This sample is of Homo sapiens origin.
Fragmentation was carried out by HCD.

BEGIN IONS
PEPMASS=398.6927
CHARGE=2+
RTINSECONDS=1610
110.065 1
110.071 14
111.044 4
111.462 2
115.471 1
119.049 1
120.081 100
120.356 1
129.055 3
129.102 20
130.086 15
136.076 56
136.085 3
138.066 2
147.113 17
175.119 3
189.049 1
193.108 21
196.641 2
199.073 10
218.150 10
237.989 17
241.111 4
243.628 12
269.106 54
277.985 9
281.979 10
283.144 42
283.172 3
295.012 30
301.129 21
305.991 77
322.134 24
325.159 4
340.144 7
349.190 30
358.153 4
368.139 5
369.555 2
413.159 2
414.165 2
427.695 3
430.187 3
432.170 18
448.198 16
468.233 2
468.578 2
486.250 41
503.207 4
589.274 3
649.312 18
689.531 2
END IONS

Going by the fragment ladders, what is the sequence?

A neutral mass of 795.371 Da follows from the precursor at m/z 398.6927 with charge 2+.

y ions in order from the C-terminus, measured from water plus a proton (19.018):
y1 147.113: +128.095 = K
y2 218.150: +71.037 = A
y3 349.190: +131.040 = M
y4 486.250: +137.060 = H
y5 649.312: +163.062 = Y
From the end of the y ladder to the whole peptide (MH+): 147.07 = F

So the match is FYHMAK, and its mass works out to 795.374 Da.

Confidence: 0.99
Annotated peaks: 110.071 = H immonium | 120.081 = F immonium | 129.102 = y(1)-H2O | 130.086 = y(1)-NH3 | 136.076 = Y immonium | 147.113 = y(1) | 218.150 = y(2) | 241.111 = int(HM-CO) | 243.628 = y(4)^2+ | 269.106 = int(HM) | 283.144 = a(2) | 301.129 = int(YH) | 325.159 = y(5)^2+ | 340.144 = int(HMA) | 349.190 = y(3) | 430.187 = b(3)-H2O | 432.170 = int(YHM) | 448.198 = b(3) | 486.250 = y(4) | 503.207 = int(YHMA) | 649.312 = y(5)